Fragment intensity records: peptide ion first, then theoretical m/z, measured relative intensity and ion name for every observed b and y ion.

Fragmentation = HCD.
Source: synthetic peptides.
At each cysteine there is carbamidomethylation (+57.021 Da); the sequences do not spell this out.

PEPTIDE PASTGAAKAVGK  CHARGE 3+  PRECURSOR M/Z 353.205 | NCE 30
204.134:100 "y2"
374.240:98 "y4"
701.430:79 "y8"
401.743:70 "y9(2+)"
445.259:57 "y10(2+)"
169.097:54 "b2"
303.203:45 "y3"
351.219:44 "y8(2+)"
573.372:43 "y6"
480.777:36 "y11(2+)"
147.113:35 "y1"
502.335:33 "y5"
802.478:26 "y9"
256.129:25 "b3"
644.409:22 "y7"
414.198:19 "b5"
485.235:17 "b6"
322.708:15 "y7(2+)"
251.671:13 "y5(2+)"
287.190:10 "y6(2+)"
556.273:10 "b7"
378.206:9 "b9(2+)"
684.367:5 "b8"

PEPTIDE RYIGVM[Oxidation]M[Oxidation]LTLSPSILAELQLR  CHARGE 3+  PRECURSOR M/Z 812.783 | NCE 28
1139.678:100 "y10"
729.425:64 "y6"
842.509:59 "y7"
570.343:49 "y10(2+)"
1226.710:42 "y11"
549.278:37 "b9(2+)"
649.336:31 "b11(2+)"
1297.664:30 "b11"
658.388:29 "y5"
442.212:21 "b7(2+)"
1210.632:20 "b10"
1097.548:17 "b9"
589.346:16 "b5"
1042.625:16 "y9"
529.346:15 "y4"
736.381:14 "b6"
996.501:14 "b8"
883.416:13 "b7"
1339.794:13 "y12"
955.594:12 "y8"
368.694:11 "b6(2+)"
416.262:11 "y3"
613.859:10 "y11(2+)"
175.119:9 "y1"
433.256:9 "b3"
498.754:9 "b8(2+)"
605.820:9 "b10(2+)"
741.378:7 "b13(2+)"
1440.842:7 "y13"
288.203:6 "y2"
320.172:4 "b2"
797.920:4 "b14(2+)"
854.462:4 "b15(2+)"
697.862:2 "b12(2+)"
421.758:1 "y7(2+)"

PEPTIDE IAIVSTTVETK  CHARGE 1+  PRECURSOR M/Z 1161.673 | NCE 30
765.399:100 "y7"
298.213:98 "b3"
577.319:75 "y5"
476.271:61 "y4"
397.281:54 "b4"
678.367:49 "y6"
248.160:41 "y2"
864.467:37 "y8"
377.203:30 "y3"
484.313:30 "b5"
914.519:30 "b9"
185.128:20 "b2"

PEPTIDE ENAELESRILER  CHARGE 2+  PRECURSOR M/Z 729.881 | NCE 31
175.119:100 "y1"
665.360:97 "y11(2+)"
1284.643:71 "b11"
387.235:61 "y6(2+)"
508.298:58 "y8(2+)"
608.338:21 "y10(2+)"
315.130:20 "b3"
244.093:17 "b2"
417.246:17 "y3"
1155.600:17 "b10"
444.173:15 "b4"
530.330:15 "y4"
773.463:13 "y6"
572.820:8 "y9(2+)"
1042.516:8 "b9"
686.299:7 "b6"
304.162:6 "y2"

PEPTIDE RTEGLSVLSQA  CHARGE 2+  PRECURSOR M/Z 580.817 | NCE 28
743.405:100 "b7"
856.489:91 "b8"
943.521:39 "b9"
305.146:32 "y3"
218.114:30 "y2"
644.336:22 "b6"
428.748:21 "b8(2+)"
472.264:19 "b9(2+)"
372.206:16 "b7(2+)"
557.304:16 "b5"
418.230:9 "y4"
387.199:5 "b3"
322.672:2 "b6(2+)"
536.293:2 "b10(2+)"
604.330:2 "y6"
774.436:2 "y8"
1071.579:1 "b10"

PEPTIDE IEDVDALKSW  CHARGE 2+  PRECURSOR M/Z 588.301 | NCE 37
420.224:100 "y3"
243.134:89 "b2"
358.161:89 "b3"
292.129:37 "y2"
205.097:30 "y1"
533.308:28 "y4"
719.372:22 "y6"
933.468:16 "y8"
604.345:15 "y5"
486.256:12 "b9(2+)"
643.293:11 "b6"
1062.510:11 "y9"
818.441:8 "y7"
572.256:3 "b5"

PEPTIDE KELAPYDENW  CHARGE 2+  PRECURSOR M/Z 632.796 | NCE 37
442.266:100 "b4"
205.097:51 "y1"
258.145:40 "b2"
817.409:29 "b7"
371.229:24 "b3"
319.140:20 "y2"
946.452:19 "b8"
702.382:13 "b6"
823.326:13 "y6"
1060.495:11 "b9"
539.319:10 "b5"

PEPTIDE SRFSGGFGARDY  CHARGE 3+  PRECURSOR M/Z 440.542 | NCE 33
581.268:100 "y5"
592.284:71 "b6"
524.246:16 "y4"
182.081:15 "y1"
453.209:10 "y3"
535.262:10 "b5"
268.135:7 "b5(2+)"
728.336:7 "y6"
244.140:4 "b2"
391.209:3 "b3"
478.241:3 "b4"
739.352:3 "b7"
297.108:2 "y2"
364.672:2 "y6(2+)"
785.358:2 "y7"
796.374:2 "b8"
291.138:1 "y5(2+)"
842.379:1 "y8"

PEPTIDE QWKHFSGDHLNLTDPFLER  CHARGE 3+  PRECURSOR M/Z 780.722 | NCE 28
661.367:100 "y5"
1104.568:43 "y9"
949.463:38 "y16(2+)"
877.441:36 "y7"
990.525:24 "y8"
1013.511:21 "y17(2+)"
776.394:17 "y6"
840.400:14 "b14(2+)"
175.119:12 "y1"
880.934:12 "y15(2+)"
618.799:10 "b10(2+)"
1217.652:10 "y10"
677.859:7 "y11(2+)"
675.821:5 "b11(2+)"
732.363:5 "b12(2+)"
807.400:5 "y14(2+)"
315.145:2 "b2"
417.246:2 "y3"
727.367:2 "b5"

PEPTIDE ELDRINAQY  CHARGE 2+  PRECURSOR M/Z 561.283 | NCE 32
182.081:100 "y1"
812.426:65 "b7"
940.485:53 "b8"
741.389:45 "b6"
514.262:21 "b4"
879.432:20 "y7"
627.346:12 "b5"
310.140:10 "y2"
243.134:5 "b2"
406.717:4 "b7(2+)"
371.198:3 "b6(2+)"
764.405:3 "y6"
992.516:3 "y8"
381.177:1 "y3"
495.220:1 "y4"